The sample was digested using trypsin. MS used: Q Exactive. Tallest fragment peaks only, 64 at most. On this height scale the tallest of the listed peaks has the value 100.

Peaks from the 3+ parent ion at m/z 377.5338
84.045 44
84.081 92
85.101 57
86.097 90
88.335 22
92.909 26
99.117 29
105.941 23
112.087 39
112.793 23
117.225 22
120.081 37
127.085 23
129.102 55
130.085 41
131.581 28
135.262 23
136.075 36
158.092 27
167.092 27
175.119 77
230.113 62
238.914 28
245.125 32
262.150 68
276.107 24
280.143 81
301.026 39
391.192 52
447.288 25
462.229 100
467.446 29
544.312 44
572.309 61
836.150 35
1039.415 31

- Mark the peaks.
  84.045 imm. E-H2O | 86.097 imm. L/I | 112.087 imm. R-NH3 | 131.581 y2++ | 158.092 y1-NH3 | 175.119 y1 | 245.125 y2-NH3 | 262.150 y2 | 280.143 y5++ | 391.192 y3 | 462.229 y4 | 572.309 b6

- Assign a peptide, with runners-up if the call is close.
  1. RTISGGPAESR | 0.99